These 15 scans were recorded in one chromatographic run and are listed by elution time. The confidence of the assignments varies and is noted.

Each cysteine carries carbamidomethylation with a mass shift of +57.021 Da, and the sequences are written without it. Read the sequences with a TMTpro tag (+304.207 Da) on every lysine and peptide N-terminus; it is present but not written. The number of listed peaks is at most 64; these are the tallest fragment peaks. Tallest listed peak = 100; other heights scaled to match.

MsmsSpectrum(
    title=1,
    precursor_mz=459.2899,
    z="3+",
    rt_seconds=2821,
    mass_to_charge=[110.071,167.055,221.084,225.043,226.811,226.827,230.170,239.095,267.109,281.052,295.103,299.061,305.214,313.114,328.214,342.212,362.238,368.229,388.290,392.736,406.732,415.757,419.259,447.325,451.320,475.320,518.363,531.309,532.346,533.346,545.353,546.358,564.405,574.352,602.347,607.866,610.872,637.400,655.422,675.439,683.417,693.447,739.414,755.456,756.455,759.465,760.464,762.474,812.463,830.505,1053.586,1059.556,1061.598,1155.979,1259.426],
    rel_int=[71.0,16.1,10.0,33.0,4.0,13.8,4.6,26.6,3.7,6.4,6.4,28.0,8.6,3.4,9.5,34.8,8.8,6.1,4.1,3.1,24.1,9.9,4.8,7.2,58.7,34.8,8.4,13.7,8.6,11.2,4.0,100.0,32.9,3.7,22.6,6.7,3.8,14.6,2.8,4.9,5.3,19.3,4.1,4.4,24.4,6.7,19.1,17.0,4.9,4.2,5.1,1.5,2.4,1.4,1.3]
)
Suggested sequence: GLAHEIK (moderate); alternatively GIAHELK (very low)
Mass alone cannot separate the I and L versions.
Neutral mass: 1374.848 Da
Peak identities (best match): 451.320 = y1 +K, 564.405 = y2 +I, 693.447 = y3 +E, 830.505 = y4 +H, 415.757 = y4++, 362.238 = b1 +G, 475.320 = b2 +L, 546.358 = b3 +A, 683.417 = b4 +H, 342.212 = b4++, 812.463 = b5 +E, 406.732 = b5++, 675.439 = y3-H2O, 447.325 = a2, 518.363 = a3, 655.422 = a4, 267.109 = int HE, 110.071 = imm(H), 305.214 = whole tag

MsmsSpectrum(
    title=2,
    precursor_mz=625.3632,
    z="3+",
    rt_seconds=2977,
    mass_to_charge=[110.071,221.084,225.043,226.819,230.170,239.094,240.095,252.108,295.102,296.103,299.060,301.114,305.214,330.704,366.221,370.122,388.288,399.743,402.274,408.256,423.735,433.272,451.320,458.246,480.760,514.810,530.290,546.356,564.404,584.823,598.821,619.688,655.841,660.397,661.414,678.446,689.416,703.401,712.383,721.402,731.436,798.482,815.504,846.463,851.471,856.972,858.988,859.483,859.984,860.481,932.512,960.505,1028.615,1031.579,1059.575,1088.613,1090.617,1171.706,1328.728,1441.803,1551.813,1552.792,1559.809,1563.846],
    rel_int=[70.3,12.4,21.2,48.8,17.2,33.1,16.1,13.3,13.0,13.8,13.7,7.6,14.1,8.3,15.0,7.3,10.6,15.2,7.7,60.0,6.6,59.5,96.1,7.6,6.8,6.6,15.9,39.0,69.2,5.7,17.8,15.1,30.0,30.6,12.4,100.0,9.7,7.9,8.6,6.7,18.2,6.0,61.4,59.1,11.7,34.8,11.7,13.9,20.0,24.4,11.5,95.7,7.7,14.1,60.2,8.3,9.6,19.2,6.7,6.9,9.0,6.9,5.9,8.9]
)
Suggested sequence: QINADNVHNLK (very high)
Modified residues: only the fixed ones; Monoisotopic mass: 1873.0667 Da; Neutral mass: 1873.068 Da
Peak identities: 451.320 = y1 +K, 564.404 = y2 +L, 678.446 = y3 +N, 815.504 = y4 +H, 408.256 = y4++, 1028.615 = y6 +NV, 514.810 = y6++, 1328.728 = y9 +NAD, 1441.803 = y10 +I, 721.402 = y10++, 433.272 = b1 +Q, 546.356 = b2 +I, 660.397 = b3 +N, 731.436 = b4 +A, 846.463 = b5 +D, 960.505 = b6 +N, 1059.575 = b7 +V, 598.821 = b8++ +H, 655.841 = b9++ +N, 712.383 = b10++ +L, 661.414 = y3-NH3, 798.482 = y4-NH3, 399.743 = y4-NH3++, 932.512 = a6, 1031.579 = a7, 619.688 = precursor-NH3+++, 252.108 = int HN, 301.114 = int NAD, 110.071 = imm(H), 305.214 = whole tag

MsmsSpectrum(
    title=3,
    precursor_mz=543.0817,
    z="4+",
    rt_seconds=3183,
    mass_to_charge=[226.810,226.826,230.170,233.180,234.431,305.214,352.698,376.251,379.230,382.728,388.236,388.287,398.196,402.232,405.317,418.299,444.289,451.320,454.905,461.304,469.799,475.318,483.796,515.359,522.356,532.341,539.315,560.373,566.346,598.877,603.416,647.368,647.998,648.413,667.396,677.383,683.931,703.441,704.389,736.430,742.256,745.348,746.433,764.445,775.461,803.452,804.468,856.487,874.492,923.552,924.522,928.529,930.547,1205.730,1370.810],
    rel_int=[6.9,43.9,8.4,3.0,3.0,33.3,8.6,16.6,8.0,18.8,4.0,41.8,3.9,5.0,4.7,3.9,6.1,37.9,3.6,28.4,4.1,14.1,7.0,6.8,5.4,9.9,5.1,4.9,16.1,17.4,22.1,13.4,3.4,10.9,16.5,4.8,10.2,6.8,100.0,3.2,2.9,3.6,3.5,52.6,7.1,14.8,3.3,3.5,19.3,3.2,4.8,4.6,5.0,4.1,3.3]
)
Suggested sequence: AVGDGVAVKPTDK (very high)
Modified residues: only the fixed ones; Monoisotopic mass: 2168.2987 Da; Neutral mass: 2168.298 Da
Peak identities: 451.320 = y1 +K, 566.346 = y2 +D, 667.396 = y3 +T, 764.445 = y4 +P, 382.728 = y4++, 598.877 = y5++ +K, 648.413 = y6++ +V, 683.931 = y7++ +A, 376.251 = b1 +A, 475.318 = b2 +V, 532.341 = b3 +G, 647.368 = b4 +D, 704.389 = b5 +G, 803.452 = b6 +V, 874.492 = b7 +A, 703.441 = b9++ +VK, 746.433 = y4-H2O, 856.487 = b7-H2O, 775.461 = a6, 603.416 = int AVK, 305.214 = whole tag

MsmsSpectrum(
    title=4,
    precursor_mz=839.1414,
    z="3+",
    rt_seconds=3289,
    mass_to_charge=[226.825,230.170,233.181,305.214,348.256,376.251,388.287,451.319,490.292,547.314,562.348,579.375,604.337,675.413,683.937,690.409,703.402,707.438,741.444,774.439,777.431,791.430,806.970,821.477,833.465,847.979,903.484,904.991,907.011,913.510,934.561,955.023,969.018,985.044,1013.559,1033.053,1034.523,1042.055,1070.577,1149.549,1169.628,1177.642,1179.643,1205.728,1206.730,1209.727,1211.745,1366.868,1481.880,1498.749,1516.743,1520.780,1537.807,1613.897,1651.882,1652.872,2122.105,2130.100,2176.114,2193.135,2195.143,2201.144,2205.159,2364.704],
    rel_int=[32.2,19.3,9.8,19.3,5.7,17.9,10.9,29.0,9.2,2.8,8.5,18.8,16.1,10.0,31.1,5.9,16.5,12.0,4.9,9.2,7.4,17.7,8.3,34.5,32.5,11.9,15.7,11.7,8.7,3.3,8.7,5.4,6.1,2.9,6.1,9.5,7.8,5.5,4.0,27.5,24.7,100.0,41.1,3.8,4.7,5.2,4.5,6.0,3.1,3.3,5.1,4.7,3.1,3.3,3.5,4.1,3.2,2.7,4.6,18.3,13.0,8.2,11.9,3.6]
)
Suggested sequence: ANGGVAEMDKINQQK (very high)
Modified residues: only the fixed ones; Monoisotopic mass: 2514.4046 Da; Neutral mass: 2514.402 Da
Peak identities: 451.319 = y1 +K, 579.375 = y2 +Q, 707.438 = y3 +Q, 821.477 = y4 +N, 934.561 = y5 +I, 1366.868 = y6 +K, 683.937 = y6++, 1481.880 = y7 +D, 741.444 = y7++, 806.970 = y8++ +M, 907.011 = y10++ +AE, 985.044 = y12++ +GV, 1013.559 = y13++ +G, 1070.577 = y14++ +N, 376.251 = b1 +A, 490.292 = b2 +N, 547.314 = b3 +G, 604.337 = b4 +G, 703.402 = b5 +V, 774.439 = b6 +A, 903.484 = b7 +E, 1034.523 = b8 +M, 1149.549 = b9 +D, 791.430 = b10++ +K, 847.979 = b11++ +I, 904.991 = b12++ +N, 969.018 = b13++ +Q, 1033.053 = b14++ +Q, 562.348 = y2-NH3, 690.409 = y3-NH3, 675.413 = y6-NH3++, 348.256 = a1, 833.465 = precursor-NH3+++, 305.214 = whole tag

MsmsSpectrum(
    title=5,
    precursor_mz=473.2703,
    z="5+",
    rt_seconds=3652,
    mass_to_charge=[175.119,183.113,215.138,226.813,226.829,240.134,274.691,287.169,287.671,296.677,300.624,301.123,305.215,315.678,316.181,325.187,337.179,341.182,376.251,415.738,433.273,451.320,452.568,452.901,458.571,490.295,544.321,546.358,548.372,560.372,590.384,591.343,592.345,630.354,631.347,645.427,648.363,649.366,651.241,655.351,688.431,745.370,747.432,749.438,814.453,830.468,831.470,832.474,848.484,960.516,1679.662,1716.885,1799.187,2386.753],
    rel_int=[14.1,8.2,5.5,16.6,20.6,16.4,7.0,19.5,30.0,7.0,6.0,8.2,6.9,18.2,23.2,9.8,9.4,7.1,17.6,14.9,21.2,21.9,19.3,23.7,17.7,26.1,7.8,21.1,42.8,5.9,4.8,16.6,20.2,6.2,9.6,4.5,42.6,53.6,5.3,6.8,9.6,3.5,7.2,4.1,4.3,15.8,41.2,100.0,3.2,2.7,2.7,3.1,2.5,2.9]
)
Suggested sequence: ANTGVTLEPINSQNAPK (very high)
Modified residues: only the fixed ones; Monoisotopic mass: 2361.3149 Da; Neutral mass: 2361.315 Da
Peak identities: 451.320 = y1 +K, 548.372 = y2 +P, 274.691 = y2++, 376.251 = b1 +A, 490.295 = b2 +N, 591.343 = b3 +T, 648.363 = b4 +G, 747.432 = b5 +V, 848.484 = b6 +T, 630.354 = b4-H2O, 830.468 = b6-H2O, 325.187 = int PIN, 305.215 = whole tag

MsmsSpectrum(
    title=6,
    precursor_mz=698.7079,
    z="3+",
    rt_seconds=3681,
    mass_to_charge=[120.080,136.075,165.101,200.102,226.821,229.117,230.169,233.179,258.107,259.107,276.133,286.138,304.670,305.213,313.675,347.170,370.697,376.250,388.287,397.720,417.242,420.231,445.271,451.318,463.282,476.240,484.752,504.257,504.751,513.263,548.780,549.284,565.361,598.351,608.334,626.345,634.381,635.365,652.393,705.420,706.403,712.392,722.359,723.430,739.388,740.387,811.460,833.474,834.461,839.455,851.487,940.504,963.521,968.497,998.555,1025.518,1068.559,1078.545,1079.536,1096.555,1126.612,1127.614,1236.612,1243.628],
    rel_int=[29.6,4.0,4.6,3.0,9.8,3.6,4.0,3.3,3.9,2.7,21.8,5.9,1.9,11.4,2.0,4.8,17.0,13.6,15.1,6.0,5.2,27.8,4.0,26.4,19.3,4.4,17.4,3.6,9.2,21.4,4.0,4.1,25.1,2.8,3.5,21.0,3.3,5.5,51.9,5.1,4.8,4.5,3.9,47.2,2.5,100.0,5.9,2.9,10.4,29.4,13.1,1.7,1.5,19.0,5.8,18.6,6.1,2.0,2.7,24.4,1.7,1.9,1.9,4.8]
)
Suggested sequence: ASYNVEGAFQASNK (very high)
Modified residues: only the fixed ones; Monoisotopic mass: 2093.1039 Da; Neutral mass: 2093.102 Da
Peak identities: 451.318 = y1 +K, 565.361 = y2 +N, 652.393 = y3 +S, 723.430 = y4 +A, 851.487 = y5 +Q, 998.555 = y6 +F, 1126.612 = y8 +GA, 376.250 = b1 +A, 463.282 = b2 +S, 626.345 = b3 +Y, 740.387 = b4 +N, 839.455 = b5 +V, 968.497 = b6 +E, 1025.518 = b7 +G, 1096.555 = b8 +A, 1243.628 = b9 +F, 634.381 = y3-H2O, 635.365 = y3-NH3, 705.420 = y4-H2O, 706.403 = y4-NH3, 833.474 = y5-H2O, 834.461 = y5-NH3, 417.242 = y5-H2O++, 445.271 = b2-H2O, 608.334 = b3-H2O, 1078.545 = b8-H2O, 1079.536 = b8-NH3, 598.351 = a3, 712.392 = a4, 811.460 = a5, 940.504 = a6, 1068.559 = a8, 200.102 = int QA, 229.117 = int VE, 258.107 = int EGA, 276.133 = int FQ, 286.138 = int VEG, 347.170 = int AFQ, 120.080 = imm(F), 136.075 = imm(Y), 305.213 = whole tag, 1127.614 = y8 M+1

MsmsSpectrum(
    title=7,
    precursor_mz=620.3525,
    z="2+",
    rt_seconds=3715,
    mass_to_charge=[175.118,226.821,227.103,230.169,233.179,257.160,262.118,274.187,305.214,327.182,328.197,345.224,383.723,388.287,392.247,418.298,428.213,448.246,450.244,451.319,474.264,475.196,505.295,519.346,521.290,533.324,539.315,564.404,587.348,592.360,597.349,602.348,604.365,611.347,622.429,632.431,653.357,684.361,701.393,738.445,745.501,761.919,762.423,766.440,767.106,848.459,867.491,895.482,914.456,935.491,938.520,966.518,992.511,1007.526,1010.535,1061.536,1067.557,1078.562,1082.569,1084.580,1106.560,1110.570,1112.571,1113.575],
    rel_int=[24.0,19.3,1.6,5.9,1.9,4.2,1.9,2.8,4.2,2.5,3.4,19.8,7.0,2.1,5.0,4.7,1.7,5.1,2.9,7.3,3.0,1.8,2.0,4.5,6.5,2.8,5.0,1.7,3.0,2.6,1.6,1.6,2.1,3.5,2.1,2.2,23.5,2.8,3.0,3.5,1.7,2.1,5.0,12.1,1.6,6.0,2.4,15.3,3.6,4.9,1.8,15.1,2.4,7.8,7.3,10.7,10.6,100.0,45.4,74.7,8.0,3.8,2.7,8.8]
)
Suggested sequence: SFNLEAVR (very high)
Modified residues: only the fixed ones; Monoisotopic mass: 1238.6944 Da; Neutral mass: 1238.690 Da
Peak identities: 175.118 = y1 +R, 274.187 = y2 +V, 345.224 = y3 +A, 474.264 = y4 +E, 587.348 = y5 +L, 701.393 = y6 +N, 848.459 = y7 +F, 392.247 = b1 +S, 539.315 = b2 +F, 653.357 = b3 +N, 766.440 = b4 +L, 895.482 = b5 +E, 966.518 = b6 +A, 257.160 = y2-NH3, 328.197 = y3-NH3, 684.361 = y6-NH3, 738.445 = a4, 867.491 = a5, 938.520 = a6, 611.347 = precursor-H2O++, 428.213 = int NLEA, 305.214 = whole tag

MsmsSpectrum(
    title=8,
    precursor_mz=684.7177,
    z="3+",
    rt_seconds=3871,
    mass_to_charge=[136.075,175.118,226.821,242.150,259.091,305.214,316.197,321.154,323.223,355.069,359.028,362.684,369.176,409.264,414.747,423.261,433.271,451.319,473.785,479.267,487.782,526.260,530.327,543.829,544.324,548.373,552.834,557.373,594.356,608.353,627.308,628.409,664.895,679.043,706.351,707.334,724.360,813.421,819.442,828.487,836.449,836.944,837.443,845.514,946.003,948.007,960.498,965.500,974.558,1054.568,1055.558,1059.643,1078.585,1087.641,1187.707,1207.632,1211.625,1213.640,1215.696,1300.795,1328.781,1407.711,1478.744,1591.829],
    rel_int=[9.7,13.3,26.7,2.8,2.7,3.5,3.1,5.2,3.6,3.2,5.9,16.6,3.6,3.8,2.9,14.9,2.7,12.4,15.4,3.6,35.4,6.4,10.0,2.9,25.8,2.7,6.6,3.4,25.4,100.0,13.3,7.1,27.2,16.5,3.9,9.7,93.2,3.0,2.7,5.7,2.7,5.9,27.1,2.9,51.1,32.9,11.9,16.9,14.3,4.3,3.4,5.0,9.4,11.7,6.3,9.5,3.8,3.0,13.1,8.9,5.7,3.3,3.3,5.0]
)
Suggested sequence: RLAAEELQLPTSTYR (very high)
Modified residues: only the fixed ones; Monoisotopic mass: 2051.1336 Da; Neutral mass: 2051.131 Da
Peak identities: 175.118 = y1 +R, 526.260 = y4 +STY, 627.308 = y5 +T, 724.360 = y6 +P, 362.684 = y6++, 837.443 = y7 +L, 965.500 = y8 +Q, 1078.585 = y9 +L, 1207.632 = y10 +E, 1407.711 = y12 +AE, 1478.744 = y13 +A, 1591.829 = y14 +L, 323.223 = b3++ +RLA, 845.514 = b5 +AE, 423.261 = b5++, 974.558 = b6 +E, 487.782 = b6++, 1087.641 = b7 +L, 544.324 = b7++, 1215.696 = b8 +Q, 608.353 = b8++, 1328.781 = b9 +L, 664.895 = b9++, 321.154 = y2-NH3, 706.351 = y6-H2O, 707.334 = y6-NH3, 557.373 = b2-NH3, 628.409 = b3-NH3, 828.487 = b5-NH3, 414.747 = b5-NH3++, 479.267 = b6-NH3++, 1059.643 = a7, 1187.707 = a8, 1300.795 = a9, 679.043 = precursor-NH3+++, 242.150 = int LQ, 259.091 = int EE, 136.075 = imm(Y), 305.214 = whole tag

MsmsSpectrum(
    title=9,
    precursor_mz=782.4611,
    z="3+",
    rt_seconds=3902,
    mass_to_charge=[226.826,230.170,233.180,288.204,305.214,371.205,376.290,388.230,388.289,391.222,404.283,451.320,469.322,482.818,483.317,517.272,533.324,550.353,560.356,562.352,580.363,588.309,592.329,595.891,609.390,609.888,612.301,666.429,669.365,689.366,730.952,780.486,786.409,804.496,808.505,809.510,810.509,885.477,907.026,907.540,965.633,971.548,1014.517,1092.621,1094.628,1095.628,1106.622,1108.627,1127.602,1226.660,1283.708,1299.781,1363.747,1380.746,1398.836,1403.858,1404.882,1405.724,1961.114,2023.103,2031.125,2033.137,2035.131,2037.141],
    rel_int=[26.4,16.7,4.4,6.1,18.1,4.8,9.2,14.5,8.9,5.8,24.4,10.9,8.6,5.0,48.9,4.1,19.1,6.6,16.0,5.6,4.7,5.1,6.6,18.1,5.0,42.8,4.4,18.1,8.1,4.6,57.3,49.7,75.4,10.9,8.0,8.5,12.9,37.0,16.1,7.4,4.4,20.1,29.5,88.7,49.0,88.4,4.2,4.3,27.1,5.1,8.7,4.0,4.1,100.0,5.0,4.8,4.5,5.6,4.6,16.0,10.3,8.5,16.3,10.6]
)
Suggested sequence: VEKPGVLEVPTAENVR (very high)
Modified residues: only the fixed ones; Monoisotopic mass: 2344.3611 Da; Neutral mass: 2344.361 Da
Peak identities: 388.230 = y3 +NVR, 517.272 = y4 +E, 588.309 = y5 +A, 786.409 = y7 +PT, 885.477 = y8 +V, 1014.517 = y9 +E, 1127.602 = y10 +L, 1380.746 = y13 +PGV, 907.026 = y14++ +K, 971.548 = y15++ +E, 404.283 = b1 +V, 533.324 = b2 +E, 965.633 = b3 +K, 483.317 = b3++, 560.356 = b5++ +PG, 609.888 = b6++ +V, 666.429 = b7++ +L, 730.952 = b8++ +E, 780.486 = b9++ +V, 371.205 = y3-NH3, 376.290 = a1, 562.352 = int EK, 612.301 = int PTAENV, 305.214 = whole tag

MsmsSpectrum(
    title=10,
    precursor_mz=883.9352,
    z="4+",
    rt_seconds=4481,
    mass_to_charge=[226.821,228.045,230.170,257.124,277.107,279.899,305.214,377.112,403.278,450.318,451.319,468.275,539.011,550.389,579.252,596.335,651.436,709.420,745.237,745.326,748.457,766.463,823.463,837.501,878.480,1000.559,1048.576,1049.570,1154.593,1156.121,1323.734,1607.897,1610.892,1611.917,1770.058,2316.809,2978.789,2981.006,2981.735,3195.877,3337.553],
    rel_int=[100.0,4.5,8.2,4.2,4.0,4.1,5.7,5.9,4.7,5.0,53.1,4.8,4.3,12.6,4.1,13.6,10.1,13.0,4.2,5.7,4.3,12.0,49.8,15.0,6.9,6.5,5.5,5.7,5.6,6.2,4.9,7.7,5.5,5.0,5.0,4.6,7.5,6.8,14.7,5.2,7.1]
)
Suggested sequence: YQLNPQGM(ox)DTSNM(ox)DVFVQQYADTVK (high)
Modified residues: oxidation on M8 and oxidation on M13; Monoisotopic mass: 3531.7147 Da; Neutral mass: 3531.712 Da
Peak identities: 451.319 = y1 +K, 550.389 = y2 +V, 651.436 = y3 +T, 766.463 = y4 +D, 837.501 = y5 +A, 1000.559 = y6 +Y, 468.275 = b1 +Y, 596.335 = b2 +Q, 709.420 = b3 +L, 823.463 = b4 +N, 1048.576 = b6 +PQ, 748.457 = y4-H2O, 257.124 = int QQ, 377.112 = int NM(ox)D, 305.214 = whole tag

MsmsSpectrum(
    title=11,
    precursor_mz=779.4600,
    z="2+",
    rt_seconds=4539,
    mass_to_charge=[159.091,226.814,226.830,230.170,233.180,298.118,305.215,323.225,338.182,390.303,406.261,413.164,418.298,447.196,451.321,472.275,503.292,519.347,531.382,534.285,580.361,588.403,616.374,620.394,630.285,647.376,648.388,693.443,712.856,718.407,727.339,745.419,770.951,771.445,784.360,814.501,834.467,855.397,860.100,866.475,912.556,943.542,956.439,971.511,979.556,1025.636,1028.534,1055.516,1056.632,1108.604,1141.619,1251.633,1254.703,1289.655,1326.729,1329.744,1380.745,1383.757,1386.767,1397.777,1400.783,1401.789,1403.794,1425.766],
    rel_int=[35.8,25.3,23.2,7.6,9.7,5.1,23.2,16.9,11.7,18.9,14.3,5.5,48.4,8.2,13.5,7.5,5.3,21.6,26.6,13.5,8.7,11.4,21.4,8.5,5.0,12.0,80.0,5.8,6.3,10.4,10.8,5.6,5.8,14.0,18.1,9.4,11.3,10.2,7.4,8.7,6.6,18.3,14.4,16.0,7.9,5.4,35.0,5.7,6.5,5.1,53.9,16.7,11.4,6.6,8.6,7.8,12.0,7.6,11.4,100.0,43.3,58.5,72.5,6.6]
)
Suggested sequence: NDLAFLEK (high)
Modified residues: only the fixed ones; Monoisotopic mass: 1556.9059 Da; Neutral mass: 1556.905 Da
Peak identities: 451.321 = y1 +K, 580.361 = y2 +E, 693.443 = y3 +L, 534.285 = b2 +ND, 647.376 = b3 +L, 718.407 = b4 +A, 770.951 = precursor-NH3++, 305.215 = whole tag

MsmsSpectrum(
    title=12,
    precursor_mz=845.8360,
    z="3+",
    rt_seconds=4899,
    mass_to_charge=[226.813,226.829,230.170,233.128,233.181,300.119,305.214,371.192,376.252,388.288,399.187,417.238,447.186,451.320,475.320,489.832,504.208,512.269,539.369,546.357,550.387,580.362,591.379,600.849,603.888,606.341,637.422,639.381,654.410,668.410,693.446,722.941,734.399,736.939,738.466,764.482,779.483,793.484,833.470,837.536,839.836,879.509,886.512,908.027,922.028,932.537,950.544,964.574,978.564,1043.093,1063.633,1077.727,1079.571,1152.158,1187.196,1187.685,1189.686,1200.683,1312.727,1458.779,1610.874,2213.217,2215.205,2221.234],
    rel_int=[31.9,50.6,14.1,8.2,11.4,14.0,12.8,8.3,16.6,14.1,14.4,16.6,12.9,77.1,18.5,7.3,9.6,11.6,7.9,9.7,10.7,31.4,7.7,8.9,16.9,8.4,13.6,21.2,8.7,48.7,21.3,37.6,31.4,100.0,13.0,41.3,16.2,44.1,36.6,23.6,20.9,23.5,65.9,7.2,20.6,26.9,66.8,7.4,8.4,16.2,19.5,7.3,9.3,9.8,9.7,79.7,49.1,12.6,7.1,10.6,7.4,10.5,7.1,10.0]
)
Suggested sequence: AVAKVEEHIADALEK (very high)
Modified residues: only the fixed ones; Monoisotopic mass: 2534.4890 Da; Neutral mass: 2534.486 Da
Peak identities: 451.320 = y1 +K, 580.362 = y2 +E, 693.446 = y3 +L, 764.482 = y4 +A, 879.509 = y5 +D, 950.544 = y6 +A, 1063.633 = y7 +I, 1200.683 = y8 +H, 600.849 = y8++, 1458.779 = y10 +EE, 376.252 = b1 +A, 475.320 = b2 +V, 546.357 = b3 +A, 489.832 = b4++ +K, 1077.727 = b5 +V, 539.369 = b5++, 603.888 = b6++ +E, 668.410 = b7++ +E, 736.939 = b8++ +H, 793.484 = b9++ +I, 886.512 = b11++ +AD, 922.028 = b12++ +A, 978.564 = b13++ +L, 1043.093 = b14++ +E, 932.537 = y6-H2O, 839.836 = precursor-H2O+++, 371.192 = int IADA, 305.214 = whole tag

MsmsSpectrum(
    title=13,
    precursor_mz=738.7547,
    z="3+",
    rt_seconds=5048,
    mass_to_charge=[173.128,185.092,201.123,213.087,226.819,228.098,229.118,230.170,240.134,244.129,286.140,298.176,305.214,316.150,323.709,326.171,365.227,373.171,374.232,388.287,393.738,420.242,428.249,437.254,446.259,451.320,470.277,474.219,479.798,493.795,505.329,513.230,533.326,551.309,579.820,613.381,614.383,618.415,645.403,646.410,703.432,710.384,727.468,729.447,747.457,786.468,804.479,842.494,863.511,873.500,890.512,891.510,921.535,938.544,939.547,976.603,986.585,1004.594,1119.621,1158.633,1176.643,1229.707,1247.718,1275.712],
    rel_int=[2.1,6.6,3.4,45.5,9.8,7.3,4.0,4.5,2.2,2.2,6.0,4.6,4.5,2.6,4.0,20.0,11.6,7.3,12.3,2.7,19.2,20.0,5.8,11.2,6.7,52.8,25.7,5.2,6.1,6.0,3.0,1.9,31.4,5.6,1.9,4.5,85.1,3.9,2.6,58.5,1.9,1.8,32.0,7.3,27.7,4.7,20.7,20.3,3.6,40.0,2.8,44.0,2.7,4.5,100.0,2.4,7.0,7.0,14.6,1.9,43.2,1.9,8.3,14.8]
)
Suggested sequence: DILTGSIDGVPDIYK (very high)
Modified residues: only the fixed ones; Monoisotopic mass: 2213.2440 Da; Neutral mass: 2213.242 Da
Peak identities: 451.320 = y1 +K, 614.383 = y2 +Y, 727.468 = y3 +I, 842.494 = y4 +D, 939.547 = y5 +P, 470.277 = y5++, 420.242 = b1 +D, 533.326 = b2 +I, 646.410 = b3 +L, 747.457 = b4 +T, 804.479 = b5 +G, 891.510 = b6 +S, 1004.594 = b7 +I, 1119.621 = b8 +D, 1176.643 = b9 +G, 1275.712 = b10 +V, 921.535 = y5-H2O, 729.447 = b4-H2O, 786.468 = b5-H2O, 873.500 = b6-H2O, 986.585 = b7-H2O, 1158.633 = b9-H2O, 505.329 = a2, 618.415 = a3, 863.511 = a6, 976.603 = a7, 1247.718 = a10, 173.128 = int SI-CO, 185.092 = int PD-CO, 201.123 = int SI, 213.087 = int PD, 229.118 = int ID, 286.140 = int IDG, 316.150 = int SID, 326.171 = int PDI, 373.171 = int GSID, 305.214 = whole tag

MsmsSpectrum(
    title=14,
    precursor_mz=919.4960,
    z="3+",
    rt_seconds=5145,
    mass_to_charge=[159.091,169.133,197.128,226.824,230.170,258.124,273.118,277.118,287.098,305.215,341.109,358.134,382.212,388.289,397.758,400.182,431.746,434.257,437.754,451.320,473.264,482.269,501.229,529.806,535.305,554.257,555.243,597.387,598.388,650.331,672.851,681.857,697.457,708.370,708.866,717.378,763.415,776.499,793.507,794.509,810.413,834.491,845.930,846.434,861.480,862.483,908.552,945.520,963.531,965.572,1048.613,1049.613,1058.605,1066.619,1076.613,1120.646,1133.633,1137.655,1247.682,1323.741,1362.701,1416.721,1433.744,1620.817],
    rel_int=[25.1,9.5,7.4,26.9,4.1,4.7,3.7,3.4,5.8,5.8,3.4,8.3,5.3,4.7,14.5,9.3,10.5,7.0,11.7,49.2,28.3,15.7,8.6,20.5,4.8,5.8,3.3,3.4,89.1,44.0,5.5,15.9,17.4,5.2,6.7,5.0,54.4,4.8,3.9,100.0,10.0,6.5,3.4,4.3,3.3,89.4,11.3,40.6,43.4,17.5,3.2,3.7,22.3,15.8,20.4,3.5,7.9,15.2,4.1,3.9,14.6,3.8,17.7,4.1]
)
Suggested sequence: ETDLVTIGNDAWATGNPVFK (very high)
Modified residues: only the fixed ones; Monoisotopic mass: 2755.4678 Da; Neutral mass: 2755.466 Da
Peak identities: 451.320 = y1 +K, 598.388 = y2 +F, 697.457 = y3 +V, 794.509 = y4 +P, 397.758 = y4++, 908.552 = y5 +N, 965.572 = y6 +G, 1066.619 = y7 +T, 1137.655 = y8 +A, 1323.741 = y9 +W, 434.257 = b1 +E, 535.305 = b2 +T, 650.331 = b3 +D, 763.415 = b4 +L, 862.483 = b5 +V, 963.531 = b6 +T, 1076.613 = b7 +I, 1133.633 = b8 +G, 1247.682 = b9 +N, 1362.701 = b10 +D, 1433.744 = b11 +A, 776.499 = y4-H2O, 1048.613 = y7-H2O, 945.520 = b6-H2O, 1058.605 = b7-H2O, 1416.721 = b11-NH3, 834.491 = a5, 169.133 = int PV-CO, 197.128 = int PV, 258.124 = int AW, 273.118 = int TGN, 287.098 = int GND, 358.134 = int GNDA, 400.182 = int IGND, 159.091 = imm(W), 305.215 = whole tag, 1049.613 = y7-H2O M+1

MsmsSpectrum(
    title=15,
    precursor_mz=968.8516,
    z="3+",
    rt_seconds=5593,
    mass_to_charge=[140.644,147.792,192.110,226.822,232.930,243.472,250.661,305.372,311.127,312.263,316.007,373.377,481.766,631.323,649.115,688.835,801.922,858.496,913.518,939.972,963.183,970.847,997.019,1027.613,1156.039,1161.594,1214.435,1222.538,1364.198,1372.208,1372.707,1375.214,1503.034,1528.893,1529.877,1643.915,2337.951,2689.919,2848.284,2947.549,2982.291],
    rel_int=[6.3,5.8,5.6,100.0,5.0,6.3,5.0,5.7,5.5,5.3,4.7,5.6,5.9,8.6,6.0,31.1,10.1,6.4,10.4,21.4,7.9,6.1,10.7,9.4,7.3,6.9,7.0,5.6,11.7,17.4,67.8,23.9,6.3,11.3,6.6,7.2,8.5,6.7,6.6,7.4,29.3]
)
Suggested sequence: GEEVSRPSDDILFEIAQLAAQGVR (high)
Modified residues: only the fixed ones; Monoisotopic mass: 2903.5313 Da; Neutral mass: 2903.533 Da
Peak identities: 913.518 = y9, 1528.893 = y14, 1643.915 = y15 +D, 481.766 = b6++, 631.323 = b9++ +PSD, 688.835 = b10++ +D, 801.922 = b12++ +IL, 939.972 = b14++ +FE, 963.183 = precursor-NH3+++

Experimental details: Digest: trypsin. The mass spectrometer used for acquisition was Orbitrap Fusion Lumos.